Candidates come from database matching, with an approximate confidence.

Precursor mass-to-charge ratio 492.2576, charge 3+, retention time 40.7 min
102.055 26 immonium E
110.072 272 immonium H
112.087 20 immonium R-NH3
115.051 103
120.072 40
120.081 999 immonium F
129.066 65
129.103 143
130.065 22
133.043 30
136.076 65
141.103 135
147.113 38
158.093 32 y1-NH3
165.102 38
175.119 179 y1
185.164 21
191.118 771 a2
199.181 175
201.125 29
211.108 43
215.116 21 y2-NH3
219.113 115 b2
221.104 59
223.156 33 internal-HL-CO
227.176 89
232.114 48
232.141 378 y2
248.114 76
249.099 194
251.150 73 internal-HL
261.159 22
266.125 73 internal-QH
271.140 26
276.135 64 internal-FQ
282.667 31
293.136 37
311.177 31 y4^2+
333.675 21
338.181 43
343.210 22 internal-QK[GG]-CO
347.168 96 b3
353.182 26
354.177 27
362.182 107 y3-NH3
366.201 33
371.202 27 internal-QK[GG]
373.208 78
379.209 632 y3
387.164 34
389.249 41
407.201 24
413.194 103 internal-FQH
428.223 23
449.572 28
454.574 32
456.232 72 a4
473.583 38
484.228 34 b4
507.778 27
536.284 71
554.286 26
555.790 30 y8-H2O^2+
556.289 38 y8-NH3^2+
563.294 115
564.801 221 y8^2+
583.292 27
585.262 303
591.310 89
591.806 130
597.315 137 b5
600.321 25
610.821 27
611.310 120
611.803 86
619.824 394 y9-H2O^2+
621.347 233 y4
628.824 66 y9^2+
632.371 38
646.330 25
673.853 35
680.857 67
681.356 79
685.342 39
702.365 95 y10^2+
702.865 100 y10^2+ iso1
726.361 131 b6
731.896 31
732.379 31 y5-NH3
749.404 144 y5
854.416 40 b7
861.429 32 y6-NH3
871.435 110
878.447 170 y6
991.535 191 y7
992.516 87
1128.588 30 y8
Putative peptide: AFQHLEQK[GG]FGR 99%
Mods: a diglycine remnant of ubiquitin on K8
Molecular formula: C66H99N21O18
Calculated mass: 1473.7477 Da
Matched intensity: 64%
Cleavages seen: 10 of 10
Species: Mus musculus
Order taken from the database: none

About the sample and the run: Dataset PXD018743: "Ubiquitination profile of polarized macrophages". Source organism: Mus musculus. The digest was prepared with trypsin. Acquisition: HCD on Q Exactive.